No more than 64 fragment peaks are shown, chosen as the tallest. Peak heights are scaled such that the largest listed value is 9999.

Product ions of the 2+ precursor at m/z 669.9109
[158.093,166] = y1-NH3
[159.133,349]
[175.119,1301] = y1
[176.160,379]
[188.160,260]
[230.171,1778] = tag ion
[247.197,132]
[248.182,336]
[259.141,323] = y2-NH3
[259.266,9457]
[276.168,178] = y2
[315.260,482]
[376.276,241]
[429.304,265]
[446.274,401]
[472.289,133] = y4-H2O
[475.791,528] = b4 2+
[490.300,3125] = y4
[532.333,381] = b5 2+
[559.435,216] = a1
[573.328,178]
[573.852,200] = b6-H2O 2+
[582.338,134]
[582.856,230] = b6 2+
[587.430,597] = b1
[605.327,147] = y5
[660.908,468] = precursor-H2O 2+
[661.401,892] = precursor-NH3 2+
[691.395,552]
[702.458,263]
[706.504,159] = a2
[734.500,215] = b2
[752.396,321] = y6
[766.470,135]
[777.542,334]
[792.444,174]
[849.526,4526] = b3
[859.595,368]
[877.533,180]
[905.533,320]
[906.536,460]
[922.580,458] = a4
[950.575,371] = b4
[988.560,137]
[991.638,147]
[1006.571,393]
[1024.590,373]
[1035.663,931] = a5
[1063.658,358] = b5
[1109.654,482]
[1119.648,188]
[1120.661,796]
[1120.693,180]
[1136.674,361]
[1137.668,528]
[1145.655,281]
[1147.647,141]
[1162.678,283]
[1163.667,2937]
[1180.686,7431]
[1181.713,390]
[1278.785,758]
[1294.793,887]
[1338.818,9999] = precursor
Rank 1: [+229.1629]-K[+229.1629]FDTLTR
Match confidence: 99%
Other candidates: none
Molecular formula: C55[13C]8H105N13[15N]2O16
Error: -0.0 ppm
Backbone bonds with an ion: 6 of 6
Protein match: DEAD-box ATP-dependent RNA helicase CshA (cshA, P96614)
Residues: 228-234

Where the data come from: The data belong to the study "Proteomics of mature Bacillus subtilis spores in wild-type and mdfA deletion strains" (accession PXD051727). The sample originates from Bacillus subtilis PY79. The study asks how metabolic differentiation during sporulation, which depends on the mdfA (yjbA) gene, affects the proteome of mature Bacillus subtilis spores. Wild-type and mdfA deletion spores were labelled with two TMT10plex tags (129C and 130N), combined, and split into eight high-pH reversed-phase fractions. The sample: strain: PY79; material: mature spores; extract: high pH reversed-phase peptide fraction; fraction: 6. Digestion enzyme: trypsin. Mass spectrometer: Orbitrap Fusion.